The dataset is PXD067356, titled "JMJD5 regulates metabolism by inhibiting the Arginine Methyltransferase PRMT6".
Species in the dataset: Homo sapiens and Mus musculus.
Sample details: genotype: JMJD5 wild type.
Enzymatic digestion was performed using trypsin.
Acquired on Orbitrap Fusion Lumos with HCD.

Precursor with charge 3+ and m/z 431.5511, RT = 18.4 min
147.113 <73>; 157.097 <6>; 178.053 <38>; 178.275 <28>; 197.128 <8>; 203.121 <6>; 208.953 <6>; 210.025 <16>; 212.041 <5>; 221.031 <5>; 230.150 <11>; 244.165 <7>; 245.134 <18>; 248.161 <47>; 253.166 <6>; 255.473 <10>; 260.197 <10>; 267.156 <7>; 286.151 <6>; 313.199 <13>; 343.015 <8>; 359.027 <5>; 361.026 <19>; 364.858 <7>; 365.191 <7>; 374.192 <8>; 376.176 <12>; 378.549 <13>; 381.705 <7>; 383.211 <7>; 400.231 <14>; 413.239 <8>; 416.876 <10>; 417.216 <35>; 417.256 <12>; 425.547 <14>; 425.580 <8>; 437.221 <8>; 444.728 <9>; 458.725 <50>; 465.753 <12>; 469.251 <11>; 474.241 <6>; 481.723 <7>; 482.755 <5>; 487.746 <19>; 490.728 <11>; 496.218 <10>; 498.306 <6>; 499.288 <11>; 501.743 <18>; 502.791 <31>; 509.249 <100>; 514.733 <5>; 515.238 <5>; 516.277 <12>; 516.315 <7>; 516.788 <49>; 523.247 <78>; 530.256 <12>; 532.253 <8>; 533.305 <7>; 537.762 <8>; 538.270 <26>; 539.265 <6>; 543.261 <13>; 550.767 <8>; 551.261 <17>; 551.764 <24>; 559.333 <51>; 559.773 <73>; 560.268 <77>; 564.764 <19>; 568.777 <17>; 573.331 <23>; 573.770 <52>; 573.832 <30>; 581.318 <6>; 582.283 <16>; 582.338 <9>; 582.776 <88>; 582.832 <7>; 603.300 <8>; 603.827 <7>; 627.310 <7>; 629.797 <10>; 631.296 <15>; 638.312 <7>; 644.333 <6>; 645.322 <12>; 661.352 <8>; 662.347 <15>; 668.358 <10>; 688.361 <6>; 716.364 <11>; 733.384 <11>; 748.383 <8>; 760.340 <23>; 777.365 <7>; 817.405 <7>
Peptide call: (+43.01)-IRSC(+57.02)AERETK
Confidence: 90%
Could also be: none close
Elemental formula: C50H89N19O19S | Theoretical neutral mass: 1291.6303 Da | Share of listed intensity explained: 35% | Cleavages seen: 9 of 9 | Neutral mass: 1291.631 Da | Order not shown by the fragments: none
Peak annotations:
mz,ion
147.113,y1
157.097,b1
230.150,y2-H2O
248.161,y2
267.156,y4++
313.199,b2
400.231,b3
425.547,prec-H2O+++
458.725,b7++
481.723,y8-H2O++
490.728,y8++
514.733,b8-NH3++
515.238,b8-NH3++ isotope
516.277,y4-NH3
523.247,b8++
533.305,y4
559.773,y9-H2O++
564.764,b9-H2O++
568.777,y9++
573.770,b9++
603.300,a5
631.296,b5
644.333,y5-H2O
645.322,y5-NH3
662.347,y5
716.364,y6-NH3
733.384,y6
760.340,b6